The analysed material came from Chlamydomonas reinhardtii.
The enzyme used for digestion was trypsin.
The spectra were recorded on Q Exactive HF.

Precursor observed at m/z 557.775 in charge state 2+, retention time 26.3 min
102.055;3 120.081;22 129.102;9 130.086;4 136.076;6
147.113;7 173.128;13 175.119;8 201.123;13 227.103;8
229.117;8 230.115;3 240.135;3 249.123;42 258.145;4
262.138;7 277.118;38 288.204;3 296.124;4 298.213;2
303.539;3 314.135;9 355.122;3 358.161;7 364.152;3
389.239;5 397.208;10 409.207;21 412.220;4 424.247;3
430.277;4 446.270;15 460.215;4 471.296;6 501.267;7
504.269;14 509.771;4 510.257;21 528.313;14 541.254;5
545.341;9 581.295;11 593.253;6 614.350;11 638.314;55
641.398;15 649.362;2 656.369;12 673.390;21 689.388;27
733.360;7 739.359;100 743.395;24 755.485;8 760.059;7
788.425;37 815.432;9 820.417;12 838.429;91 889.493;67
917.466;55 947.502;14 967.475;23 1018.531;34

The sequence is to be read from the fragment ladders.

The precursor sits at m/z 557.775 with charge 2+, so the neutral mass is 1113.535 Da.

y series, read from the C-terminus, starting from water plus a proton (19.018):
y1 147.113: +128.095 = K
y2 262.138: +115.025 = D
y3 409.207: +147.069 = F
y4 510.257: +101.050 = T
y5 581.295: +71.038 = A
y6 638.314: +57.019 = G
y7 739.359: +101.045 = T
y8 838.429: +99.070 = V
y9 967.475: +129.046 = E
Between the last y ion and the whole peptide (MH+): 147.07 = F

FEVTGATFDK, calculated mass 1113.534 Da, is the peptide that was matched.

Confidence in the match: secure
Ion assignments: y1 147.113, y2 262.138, y3 409.207, y4 510.257, y5 581.295, y6 638.314, y7 739.359, y8 838.429, y9 967.475, b2 277.118, y1-H2O 129.102, y1-NH3 130.086, y8-H2O 820.417, a2 249.123, internal VT-CO 173.128, internal VT 201.123, internal EV 229.117, internal TGA 230.115, internal VTG-H2O 240.135, internal VTG 258.145, internal TFD 364.152, imm. E 102.055, imm. F 120.081